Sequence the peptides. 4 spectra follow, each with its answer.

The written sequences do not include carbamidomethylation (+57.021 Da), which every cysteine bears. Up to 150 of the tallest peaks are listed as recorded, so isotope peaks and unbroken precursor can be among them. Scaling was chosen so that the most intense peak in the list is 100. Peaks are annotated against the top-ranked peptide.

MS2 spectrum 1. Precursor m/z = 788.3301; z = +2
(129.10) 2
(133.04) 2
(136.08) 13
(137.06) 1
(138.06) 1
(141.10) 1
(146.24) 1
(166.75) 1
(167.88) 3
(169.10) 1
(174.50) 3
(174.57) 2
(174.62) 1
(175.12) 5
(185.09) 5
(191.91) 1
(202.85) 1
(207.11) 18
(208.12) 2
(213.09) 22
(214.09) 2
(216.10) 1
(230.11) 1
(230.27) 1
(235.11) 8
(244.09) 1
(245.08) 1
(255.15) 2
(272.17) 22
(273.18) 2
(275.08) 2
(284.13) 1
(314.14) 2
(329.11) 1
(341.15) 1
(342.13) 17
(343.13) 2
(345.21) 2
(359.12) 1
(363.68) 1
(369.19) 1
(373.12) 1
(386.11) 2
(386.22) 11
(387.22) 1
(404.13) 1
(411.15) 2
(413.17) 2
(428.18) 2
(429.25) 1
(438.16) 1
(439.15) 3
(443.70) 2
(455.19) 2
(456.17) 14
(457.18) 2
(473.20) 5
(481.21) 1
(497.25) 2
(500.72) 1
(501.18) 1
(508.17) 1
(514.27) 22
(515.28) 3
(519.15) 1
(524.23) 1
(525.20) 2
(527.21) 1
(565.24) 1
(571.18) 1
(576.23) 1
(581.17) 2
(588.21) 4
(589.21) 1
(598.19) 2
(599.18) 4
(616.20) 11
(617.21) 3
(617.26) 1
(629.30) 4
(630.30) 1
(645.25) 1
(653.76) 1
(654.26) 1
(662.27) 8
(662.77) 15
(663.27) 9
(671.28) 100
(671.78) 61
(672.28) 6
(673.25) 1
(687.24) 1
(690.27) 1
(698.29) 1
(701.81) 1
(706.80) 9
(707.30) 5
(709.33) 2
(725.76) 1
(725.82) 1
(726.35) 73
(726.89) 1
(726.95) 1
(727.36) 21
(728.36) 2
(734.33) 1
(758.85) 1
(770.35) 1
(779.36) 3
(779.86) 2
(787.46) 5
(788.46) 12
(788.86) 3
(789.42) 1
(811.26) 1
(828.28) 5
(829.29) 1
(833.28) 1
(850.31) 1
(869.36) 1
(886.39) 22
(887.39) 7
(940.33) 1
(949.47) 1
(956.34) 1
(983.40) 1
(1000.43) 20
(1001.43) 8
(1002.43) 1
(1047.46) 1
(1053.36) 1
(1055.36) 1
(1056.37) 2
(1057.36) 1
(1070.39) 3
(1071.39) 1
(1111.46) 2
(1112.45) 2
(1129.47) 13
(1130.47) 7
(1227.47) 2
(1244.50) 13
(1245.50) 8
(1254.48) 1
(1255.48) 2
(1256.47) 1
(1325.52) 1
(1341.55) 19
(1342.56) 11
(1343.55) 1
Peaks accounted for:
- 175.12: y1+
- 272.17: y2+
- 386.22: y3+
- 514.27: y4+
- 629.30: y5+
- 726.35: y6+
- 363.68: y6++
- 886.39: y7+
- 443.70: y7++
- 1000.43: y8+
- 500.72: y8++
- 1129.47: y9+
- 565.24: y9++
- 1244.50: y10+
- 1341.55: y11+
- 671.28: y11++
- 706.80: y12++
- 235.11: b2+
- 576.23: b5+
- 690.27: b6+
- 850.31: b7+
- 255.15: y2-NH3+
- 369.19: y3-NH3+
- 497.25: y4-NH3+
- 709.33: y6-NH3+
- 869.36: y7-NH3+
- 983.40: y8-NH3+
- 1111.46: y9-H2O+
- 1112.45: y9-NH3+
- 1227.47: y10-NH3+
- 662.27: y11-H2O++
- 662.77: y11-NH3++
- 698.29: y12-NH3++
- 673.25: b6-NH3+
- 833.28: b7-NH3+
- 207.11: a2+
- 141.10: internal AP-CO
- 169.10: internal AP
- 185.09: internal PD-CO
- 213.09: internal PD
- 216.10: internal EN-CO
- 244.09: internal EN
- 245.08: internal DE
- 275.08: internal NC
- 284.13: internal APD
- 341.15: internal PDQ
- 342.13: internal PDE
- 359.12: internal DEN
- 373.12: internal CPD
- 386.11: internal ENC-H2O
- 404.13: internal ENC
- 413.17: internal APDE
- 455.19: internal PDQN
- 456.17: internal PDEN
- 501.18: internal ENCP
- 519.15: internal DENC
- 616.20: internal PDENC
- 133.04: imm C(cam)
- 136.08: imm Y
- 208.12: a2+ isotope
- 214.09: internal PD isotope
- 273.18: y2+ isotope
- 343.13: internal PDE isotope
- 387.22: y3+ isotope
- 457.18: internal PDEN isotope
- 515.28: y4+ isotope
- 617.21: internal PDENC isotope
- 630.30: y5+ isotope
- 663.27: y11-NH3++ isotope
- 671.78: y11++ isotope
- 672.28: y11++ 2nd isotope
- 707.30: y12++ isotope
- 727.36: y6+ isotope
- 728.36: y6+ 2nd isotope
- 887.39: y7+ isotope
- 1001.43: y8+ isotope
- 1130.47: y9+ isotope
- 1245.50: y10+ isotope
- 1342.56: y11+ isotope
- 1343.55: y11+ 2nd isotope
Peptide: YAPDENCPDQNPR, almost certain

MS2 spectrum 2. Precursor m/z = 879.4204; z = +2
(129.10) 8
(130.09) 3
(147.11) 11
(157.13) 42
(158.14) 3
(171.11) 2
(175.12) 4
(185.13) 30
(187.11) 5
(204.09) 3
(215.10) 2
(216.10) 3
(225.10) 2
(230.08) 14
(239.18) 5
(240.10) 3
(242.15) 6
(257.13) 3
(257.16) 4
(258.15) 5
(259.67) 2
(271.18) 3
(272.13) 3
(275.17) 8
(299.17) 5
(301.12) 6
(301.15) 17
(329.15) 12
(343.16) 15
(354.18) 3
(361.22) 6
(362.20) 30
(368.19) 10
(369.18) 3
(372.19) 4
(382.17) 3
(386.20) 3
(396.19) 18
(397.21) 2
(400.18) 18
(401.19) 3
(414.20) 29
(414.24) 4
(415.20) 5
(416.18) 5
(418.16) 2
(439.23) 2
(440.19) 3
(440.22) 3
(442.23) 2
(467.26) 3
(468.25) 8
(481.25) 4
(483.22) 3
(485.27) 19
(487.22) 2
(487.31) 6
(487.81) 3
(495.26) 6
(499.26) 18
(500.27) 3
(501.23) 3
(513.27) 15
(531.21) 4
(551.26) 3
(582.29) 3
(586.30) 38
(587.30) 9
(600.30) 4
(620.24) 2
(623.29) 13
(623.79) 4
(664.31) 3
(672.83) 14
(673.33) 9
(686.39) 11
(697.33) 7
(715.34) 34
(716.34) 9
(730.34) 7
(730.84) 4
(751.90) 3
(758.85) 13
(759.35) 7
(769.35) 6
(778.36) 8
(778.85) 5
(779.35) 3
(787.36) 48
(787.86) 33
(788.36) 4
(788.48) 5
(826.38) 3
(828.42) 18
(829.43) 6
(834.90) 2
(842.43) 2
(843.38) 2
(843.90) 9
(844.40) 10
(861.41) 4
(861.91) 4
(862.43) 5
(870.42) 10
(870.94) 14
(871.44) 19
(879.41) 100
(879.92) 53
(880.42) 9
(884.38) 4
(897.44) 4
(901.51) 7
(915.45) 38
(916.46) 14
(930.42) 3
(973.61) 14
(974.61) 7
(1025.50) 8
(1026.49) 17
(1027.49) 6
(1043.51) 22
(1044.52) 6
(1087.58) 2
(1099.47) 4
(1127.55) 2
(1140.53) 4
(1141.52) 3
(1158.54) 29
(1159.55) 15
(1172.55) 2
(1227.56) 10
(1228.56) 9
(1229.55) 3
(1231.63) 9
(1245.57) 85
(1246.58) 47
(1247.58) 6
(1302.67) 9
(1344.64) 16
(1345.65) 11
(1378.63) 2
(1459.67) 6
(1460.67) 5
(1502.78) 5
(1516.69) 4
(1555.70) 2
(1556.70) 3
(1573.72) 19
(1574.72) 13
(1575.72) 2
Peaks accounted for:
- 147.11: y1+
- 275.17: y2+
- 362.20: y3+
- 499.26: y4+
- 586.30: y5+
- 828.42: y7+
- 915.45: y8+
- 1158.54: y10+
- 1245.57: y11+
- 623.29: y11++
- 1344.64: y12+
- 672.83: y12++
- 1459.67: y13+
- 730.34: y13++
- 1516.69: y14+
- 758.85: y14++
- 1573.72: y15+
- 787.36: y15++
- 843.90: y16++
- 185.13: b2+
- 242.15: b3+
- 299.17: b4+
- 414.20: b5+
- 513.27: b6+
- 600.30: b7+
- 843.38: b9+
- 930.42: b10+
- 1172.55: b12+
- 129.10: y1-H2O+
- 130.09: y1-NH3+
- 257.16: y2-H2O+
- 258.15: y2-NH3+
- 481.25: y4-H2O+
- 897.44: y8-H2O+
- 1140.53: y10-H2O+
- 1227.56: y11-H2O+
- 664.31: y12-NH3++
- 1555.70: y15-H2O+
- 778.36: y15-H2O++
- 834.90: y16-H2O++
- 396.19: b5-H2O+
- 495.26: b6-H2O+
- 582.29: b7-H2O+
- 1025.50: b11-H2O+
- 1378.63: b14-H2O+
- 157.13: a2+
- 271.18: a4+
- 386.20: a5+
- 485.27: a6+
- 870.42: p-H2O++
- 171.11: internal LG
- 187.11: internal VS
- 215.10: internal DV
- 216.10: internal QS
- 225.10: internal SH
- 230.08: internal GGD
- 272.13: internal GDV
- 329.15: internal GGDV
- 343.16: internal LGGD
- 418.16: internal SDQS
- 440.19: internal SHSQ
- 158.14: a2+ isotope
- 415.20: b5+ isotope
- 500.27: y4+ isotope
- 587.30: y5+ isotope
- 623.79: y11++ isotope
- 673.33: y12++ isotope
- 730.84: y13++ isotope
- 759.35: y14++ isotope
- 778.85: y15-H2O++ isotope
- 779.35: y15-H2O++ 2nd isotope
- 787.86: y15++ isotope
- 788.36: y15++ 2nd isotope
- 829.43: y7+ isotope
- 844.40: y16++ isotope
- 916.46: y8+ isotope
- 1159.55: y10+ isotope
- 1228.56: y11-H2O+ isotope
- 1246.58: y11+ isotope
- 1247.58: y11+ 2nd isotope
- 1345.65: y12+ isotope
- 1460.67: y13+ isotope
- 1556.70: y15-H2O+ isotope
- 1574.72: y15+ isotope
- 1575.72: y15+ 2nd isotope
Peptide: ALGGDVSDQSLESHSQK, almost certain

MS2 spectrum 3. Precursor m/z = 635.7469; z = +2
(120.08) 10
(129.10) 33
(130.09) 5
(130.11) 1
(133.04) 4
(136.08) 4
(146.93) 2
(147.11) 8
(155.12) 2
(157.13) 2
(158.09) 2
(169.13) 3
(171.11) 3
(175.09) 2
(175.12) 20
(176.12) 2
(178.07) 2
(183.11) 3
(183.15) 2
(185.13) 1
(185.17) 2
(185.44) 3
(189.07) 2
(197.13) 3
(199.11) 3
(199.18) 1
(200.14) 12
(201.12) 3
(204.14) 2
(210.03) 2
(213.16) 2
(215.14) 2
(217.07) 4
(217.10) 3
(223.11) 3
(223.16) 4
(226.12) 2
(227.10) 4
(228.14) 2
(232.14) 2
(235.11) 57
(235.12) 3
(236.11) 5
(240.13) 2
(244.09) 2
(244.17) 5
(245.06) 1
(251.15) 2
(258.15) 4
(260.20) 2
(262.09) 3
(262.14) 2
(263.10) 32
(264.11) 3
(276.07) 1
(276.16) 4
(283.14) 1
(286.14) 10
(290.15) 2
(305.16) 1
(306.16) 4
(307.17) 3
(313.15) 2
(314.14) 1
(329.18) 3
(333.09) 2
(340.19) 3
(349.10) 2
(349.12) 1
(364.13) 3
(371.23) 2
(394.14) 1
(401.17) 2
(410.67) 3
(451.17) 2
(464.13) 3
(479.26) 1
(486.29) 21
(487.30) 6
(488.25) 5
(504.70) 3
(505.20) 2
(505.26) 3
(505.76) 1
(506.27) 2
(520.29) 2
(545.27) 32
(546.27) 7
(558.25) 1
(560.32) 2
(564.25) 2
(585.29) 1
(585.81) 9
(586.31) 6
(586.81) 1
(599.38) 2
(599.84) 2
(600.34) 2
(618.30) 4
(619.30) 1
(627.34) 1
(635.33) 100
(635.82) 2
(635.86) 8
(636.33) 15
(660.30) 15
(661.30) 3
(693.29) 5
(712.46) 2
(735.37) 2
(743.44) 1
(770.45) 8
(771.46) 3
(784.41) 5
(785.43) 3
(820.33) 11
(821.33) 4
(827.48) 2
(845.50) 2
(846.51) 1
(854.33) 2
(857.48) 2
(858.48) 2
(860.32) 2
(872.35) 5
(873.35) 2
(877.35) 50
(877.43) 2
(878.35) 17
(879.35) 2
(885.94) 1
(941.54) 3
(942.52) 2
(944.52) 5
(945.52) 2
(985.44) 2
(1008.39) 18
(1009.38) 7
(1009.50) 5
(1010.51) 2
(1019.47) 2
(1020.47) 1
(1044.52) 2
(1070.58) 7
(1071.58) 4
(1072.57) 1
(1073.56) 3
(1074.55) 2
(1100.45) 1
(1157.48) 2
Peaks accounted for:
- 175.12: y1+
- 290.15: y2+
- 488.25: y4+
- 545.27: y5+
- 660.30: y6+
- 820.33: y7+
- 410.67: y7++
- 877.35: y8+
- 1008.39: y9+
- 504.70: y9++
- 263.10: b2+
- 394.14: b3+
- 451.17: b4+
- 158.09: y1-NH3+
- 860.32: y8-NH3+
- 235.11: a2+
- 171.11: internal PT-CO
- 189.07: internal MG
- 199.11: internal PT
- 276.07: internal CD
- 314.14: internal PTD
- 333.09: internal GCD
- 349.10: internal MGC
- 464.13: internal MGCD
- 120.08: imm F
- 133.04: imm C(cam)
- 176.12: y1+ isotope
- 236.11: a2+ isotope
- 264.11: b2+ isotope
- 505.20: y9++ isotope
- 546.27: y5+ isotope
- 661.30: y6+ isotope
- 821.33: y7+ isotope
- 878.35: y8+ isotope
Peptide: DFMGCDGPTDR, almost certain

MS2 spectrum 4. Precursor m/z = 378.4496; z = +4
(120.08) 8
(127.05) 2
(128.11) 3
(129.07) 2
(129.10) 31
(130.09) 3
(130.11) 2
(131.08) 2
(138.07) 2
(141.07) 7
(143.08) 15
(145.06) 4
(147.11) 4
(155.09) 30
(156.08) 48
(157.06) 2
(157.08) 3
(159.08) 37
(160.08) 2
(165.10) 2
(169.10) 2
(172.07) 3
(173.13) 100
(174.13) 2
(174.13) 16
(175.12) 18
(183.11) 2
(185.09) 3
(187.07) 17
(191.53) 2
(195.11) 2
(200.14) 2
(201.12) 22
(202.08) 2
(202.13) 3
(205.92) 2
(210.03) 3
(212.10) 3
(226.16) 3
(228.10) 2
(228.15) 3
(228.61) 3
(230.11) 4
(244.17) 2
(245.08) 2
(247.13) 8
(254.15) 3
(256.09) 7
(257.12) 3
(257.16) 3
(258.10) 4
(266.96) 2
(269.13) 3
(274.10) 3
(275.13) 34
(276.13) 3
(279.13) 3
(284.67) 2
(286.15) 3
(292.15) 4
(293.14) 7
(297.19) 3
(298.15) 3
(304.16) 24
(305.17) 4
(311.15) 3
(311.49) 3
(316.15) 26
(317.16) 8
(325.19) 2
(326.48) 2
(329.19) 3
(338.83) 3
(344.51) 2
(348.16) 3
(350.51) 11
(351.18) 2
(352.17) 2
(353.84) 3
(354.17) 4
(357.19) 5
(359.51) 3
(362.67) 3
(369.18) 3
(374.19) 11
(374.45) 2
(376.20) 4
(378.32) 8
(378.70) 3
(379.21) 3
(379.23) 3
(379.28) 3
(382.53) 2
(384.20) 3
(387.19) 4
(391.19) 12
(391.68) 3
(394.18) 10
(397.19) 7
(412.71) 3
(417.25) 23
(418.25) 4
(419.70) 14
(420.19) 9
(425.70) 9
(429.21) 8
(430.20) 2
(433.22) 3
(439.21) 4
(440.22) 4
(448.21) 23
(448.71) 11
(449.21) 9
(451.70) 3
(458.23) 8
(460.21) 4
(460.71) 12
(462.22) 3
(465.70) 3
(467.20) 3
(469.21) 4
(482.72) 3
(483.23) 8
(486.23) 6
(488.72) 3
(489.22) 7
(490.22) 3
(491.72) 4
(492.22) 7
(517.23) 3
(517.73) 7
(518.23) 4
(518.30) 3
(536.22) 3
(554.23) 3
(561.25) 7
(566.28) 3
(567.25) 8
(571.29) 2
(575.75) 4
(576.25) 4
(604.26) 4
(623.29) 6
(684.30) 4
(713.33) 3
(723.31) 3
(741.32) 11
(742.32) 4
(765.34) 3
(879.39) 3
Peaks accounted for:
- 175.12: y1+
- 304.16: y2+
- 417.25: y3+
- 518.30: y4+
- 228.15: b2+
- 357.19: b3+
- 486.23: b4+
- 623.29: b5+
- 376.20: b6++
- 433.22: b7++
- 286.15: y2-H2O+
- 329.19: a3+
- 374.19: p-NH3++++
- 305.17: y2+ isotope
- 374.45: p-NH3++++ isotope
- 418.25: y3+ isotope
Peptide: RAEEHKNQTIER, highly likely

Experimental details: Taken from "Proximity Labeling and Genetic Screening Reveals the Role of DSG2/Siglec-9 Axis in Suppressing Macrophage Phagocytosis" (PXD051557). The specimen is from Homo sapiens. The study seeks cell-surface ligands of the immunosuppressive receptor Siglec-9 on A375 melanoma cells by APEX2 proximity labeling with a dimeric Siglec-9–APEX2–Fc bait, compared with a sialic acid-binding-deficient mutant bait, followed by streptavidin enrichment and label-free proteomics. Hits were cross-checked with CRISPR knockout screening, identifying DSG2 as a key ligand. Experimental condition: strain: A375 melanoma cell line; material: cells; extract: streptavidin enrichment of biotinylated proteins. Digest: trypsin. How were the spectra acquired? On Q Exactive, using HCD.